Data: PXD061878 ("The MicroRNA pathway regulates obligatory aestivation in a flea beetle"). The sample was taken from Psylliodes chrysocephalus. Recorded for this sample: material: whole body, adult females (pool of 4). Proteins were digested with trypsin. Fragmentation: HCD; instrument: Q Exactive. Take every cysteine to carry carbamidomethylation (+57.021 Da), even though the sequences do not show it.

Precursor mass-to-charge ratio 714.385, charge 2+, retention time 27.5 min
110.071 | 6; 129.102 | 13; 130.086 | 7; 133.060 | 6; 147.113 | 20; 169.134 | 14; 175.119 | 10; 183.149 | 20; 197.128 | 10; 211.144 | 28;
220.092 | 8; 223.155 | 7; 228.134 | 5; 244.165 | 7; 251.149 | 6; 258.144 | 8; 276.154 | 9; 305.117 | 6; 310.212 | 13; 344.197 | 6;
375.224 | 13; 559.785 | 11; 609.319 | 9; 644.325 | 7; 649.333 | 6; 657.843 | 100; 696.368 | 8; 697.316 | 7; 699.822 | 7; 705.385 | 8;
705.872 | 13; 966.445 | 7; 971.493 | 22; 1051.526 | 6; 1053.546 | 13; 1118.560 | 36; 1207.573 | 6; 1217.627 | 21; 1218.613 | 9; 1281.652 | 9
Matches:
  LPVFGNRPGDVEK [99%]
PTMs: none | Elemental formula: C64H102N18O19 | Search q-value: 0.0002 | Organism: Psylliodes chrysocephalus | Precursor neutral mass: 1426.755 Da | Order not shown by the fragments: G5-R7, P8-D10
Labelled peaks:
657.843,y12^2
1118.560,y10
211.144,b2
971.493,y9
1217.627,y11
147.113,y1
183.149,a2
169.134,internal PV-28
310.212,b3
129.102,y1-18
375.224,y3
1053.546,b10
705.872,parent-17^2
559.785,y10^2
197.128,internal PV
1281.652,b12
609.319,y11^2
276.154,y2
258.144,y2-18
705.385,parent-18^2
130.086,y1-17
644.325,y6
344.197,internal PVF
649.333,y12-17^2